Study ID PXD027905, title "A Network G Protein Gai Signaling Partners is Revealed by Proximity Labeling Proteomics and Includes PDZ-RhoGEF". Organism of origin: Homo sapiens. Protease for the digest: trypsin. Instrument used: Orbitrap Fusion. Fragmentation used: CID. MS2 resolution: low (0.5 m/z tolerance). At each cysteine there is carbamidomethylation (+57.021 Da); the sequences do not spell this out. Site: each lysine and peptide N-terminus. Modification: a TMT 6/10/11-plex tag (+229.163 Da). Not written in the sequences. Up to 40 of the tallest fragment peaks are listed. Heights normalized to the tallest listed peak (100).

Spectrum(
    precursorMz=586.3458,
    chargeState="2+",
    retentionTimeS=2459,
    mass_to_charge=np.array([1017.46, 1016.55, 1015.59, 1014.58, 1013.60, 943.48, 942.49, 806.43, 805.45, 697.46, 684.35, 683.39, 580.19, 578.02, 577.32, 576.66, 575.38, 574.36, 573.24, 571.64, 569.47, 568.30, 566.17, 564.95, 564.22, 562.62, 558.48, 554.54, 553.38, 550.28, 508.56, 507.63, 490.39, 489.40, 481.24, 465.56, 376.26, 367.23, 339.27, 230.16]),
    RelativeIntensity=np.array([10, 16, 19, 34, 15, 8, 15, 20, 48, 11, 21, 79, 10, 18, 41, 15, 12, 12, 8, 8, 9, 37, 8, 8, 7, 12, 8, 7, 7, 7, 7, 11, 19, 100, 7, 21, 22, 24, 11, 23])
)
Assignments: 376.26 = y1; 489.40 = y2; 805.45 = y6; 367.23 = b1; 481.24 = b3; 568.30 = b4; 683.39 = b5; 550.28 = b4-H2O; 339.27 = a1; 577.32 = p-H2O++; 490.39 = y2 M+1; 569.47 = b4 M+1; 684.35 = b5 M+1; 806.43 = y6 M+1
Sequence: HGGSDIK
Certainty: 0.99
Modifications: only the fixed ones | Error: +0.7 ppm | Intensity explained: 57% | Protein: Dedicator of cytokinesis protein 10 (DOCK10, Q96BY6) | Position in protein: 828-834 | Precursor neutral mass: 1170.677 Da | Residues the ladder does not order: none